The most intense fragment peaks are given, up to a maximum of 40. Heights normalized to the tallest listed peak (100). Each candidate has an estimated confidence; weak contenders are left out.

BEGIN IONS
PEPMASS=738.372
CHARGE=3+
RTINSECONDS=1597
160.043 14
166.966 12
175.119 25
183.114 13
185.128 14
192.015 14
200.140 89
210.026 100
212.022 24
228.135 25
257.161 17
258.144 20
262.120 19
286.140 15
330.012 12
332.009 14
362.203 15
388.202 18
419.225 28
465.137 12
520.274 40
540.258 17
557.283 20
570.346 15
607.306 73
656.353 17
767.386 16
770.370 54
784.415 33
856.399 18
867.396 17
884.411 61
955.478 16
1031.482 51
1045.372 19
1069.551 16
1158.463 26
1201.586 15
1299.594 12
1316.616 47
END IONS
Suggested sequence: NIKWNQIN(deam)GLFNYSTGSQK, probability 99%
Elemental formula: C99H149N27O31
Monoisotopic mass: 2212.0913 Da
Intensity explained: 63%
Bonds covered: 13 of 18
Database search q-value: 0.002
Observed mass: 2212.094 Da
Peak assignments: 200.140 [a2], 228.135 [b2], 257.161 [y2-H2O], 258.144 [y2-NH3], 262.120 [int FN], 286.140 [int IN(deam)G], 362.203 [y3], 419.225 [y4], 520.274 [y5], 557.283 [int KWNQ], 607.306 [y6], 656.353 [b5], 767.386 [b6-NH3], 770.370 [y7], 784.415 [b6], 884.411 [y8], 1031.482 [y9], 1069.551 [b9], 1201.586 [y11], 1299.594 [y12-NH3], 1316.616 [y12]

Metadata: The proteins underwent trypsin digestion. MS/MS on Q Exactive HF, fragmentation by HCD.